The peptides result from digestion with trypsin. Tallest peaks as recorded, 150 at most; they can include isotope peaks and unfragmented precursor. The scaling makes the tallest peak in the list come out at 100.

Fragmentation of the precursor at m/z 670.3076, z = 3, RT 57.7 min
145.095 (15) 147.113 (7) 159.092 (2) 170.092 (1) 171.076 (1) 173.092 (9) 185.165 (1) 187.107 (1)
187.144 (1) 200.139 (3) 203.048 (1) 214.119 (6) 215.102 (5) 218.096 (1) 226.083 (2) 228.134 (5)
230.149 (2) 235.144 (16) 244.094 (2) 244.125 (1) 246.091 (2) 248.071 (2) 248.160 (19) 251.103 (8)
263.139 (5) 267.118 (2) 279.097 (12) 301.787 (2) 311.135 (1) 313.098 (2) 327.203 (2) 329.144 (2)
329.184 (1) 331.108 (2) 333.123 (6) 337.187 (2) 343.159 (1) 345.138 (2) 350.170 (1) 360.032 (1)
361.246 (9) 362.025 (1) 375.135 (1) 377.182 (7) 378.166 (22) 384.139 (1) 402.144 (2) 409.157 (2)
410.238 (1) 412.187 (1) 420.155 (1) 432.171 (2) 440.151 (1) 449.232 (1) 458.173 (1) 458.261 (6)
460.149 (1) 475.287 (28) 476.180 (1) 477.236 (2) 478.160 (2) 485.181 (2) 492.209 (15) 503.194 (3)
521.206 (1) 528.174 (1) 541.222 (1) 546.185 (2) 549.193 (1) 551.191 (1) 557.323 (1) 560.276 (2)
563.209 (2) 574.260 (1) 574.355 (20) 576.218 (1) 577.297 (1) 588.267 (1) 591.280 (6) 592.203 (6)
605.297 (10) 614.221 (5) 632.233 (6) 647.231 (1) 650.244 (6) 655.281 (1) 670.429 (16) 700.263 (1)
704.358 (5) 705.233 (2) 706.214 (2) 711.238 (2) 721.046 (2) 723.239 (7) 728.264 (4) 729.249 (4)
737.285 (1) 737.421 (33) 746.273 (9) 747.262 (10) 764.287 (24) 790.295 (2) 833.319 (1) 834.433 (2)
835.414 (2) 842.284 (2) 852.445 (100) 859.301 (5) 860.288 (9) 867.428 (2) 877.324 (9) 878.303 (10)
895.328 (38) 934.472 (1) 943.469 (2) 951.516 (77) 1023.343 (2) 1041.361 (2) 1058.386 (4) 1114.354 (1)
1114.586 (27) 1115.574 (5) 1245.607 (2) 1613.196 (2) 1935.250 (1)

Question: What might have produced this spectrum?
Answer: TAC[Carbamidomethyl]STENMYVDYVNITK
Est. probability: 99%

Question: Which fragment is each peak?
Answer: 147.113 (y1); 248.160 (y2); 361.246 (y3); 475.287 (y4); 574.355 (y5); 737.421 (y6); 852.445 (y7); 951.516 (y8); 1114.586 (y9); 1245.607 (y10); 173.092 (b2); 333.123 (b3); 420.155 (b4); 521.206 (b5); 650.244 (b6); 764.287 (b7); 895.328 (b8); 1058.386 (b9); 230.149 (y2-H2O); 458.261 (y4-NH3); 557.323 (y5-NH3); 834.433 (y7-H2O); 835.414 (y7-NH3); 402.144 (b4-H2O); 503.194 (b5-H2O); 632.233 (b6-H2O); 746.273 (b7-H2O); 747.262 (b7-NH3); 877.324 (b8-H2O); 878.303 (b8-NH3); 1041.361 (b9-NH3); 145.095 (a2); 187.107 (VD-CO internal); 200.139 (NI-CO internal); 214.119 (VN internal); 215.102 (VD internal); 218.096 (NM-CO internal); 226.083 (EN-H2O internal); 228.134 (NI internal); 235.144 (YV-CO internal); 244.094 (EN internal); 246.091 (NM internal); 248.071 (C[Carbamidomethyl]S internal); 251.103 (DY-CO internal); 263.139 (YV internal); 279.097 (DY internal); 327.203 (VNI internal); 329.184 (NIT internal); 345.138 (TEN internal); 375.135 (ENM internal); 377.182 (YVN internal); 378.166 (YVD internal); 409.157 (NMY internal); 432.171 (STEN internal); 476.180 (TENM internal); 477.236 (VDYV internal); 478.160 (C[Carbamidomethyl]STE internal); 492.209 (DYVN internal)

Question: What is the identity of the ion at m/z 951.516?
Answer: Ion y8 is the peak at m/z 951.516: the last 8 residues (VDYVNITK), charge 1+.

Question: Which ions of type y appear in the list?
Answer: y1, y2, y3, y4, y5, y6, y7, y8, y9 and y10.

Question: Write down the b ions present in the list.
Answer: b2, b3, b4, b5, b6, b7, b8 and b9.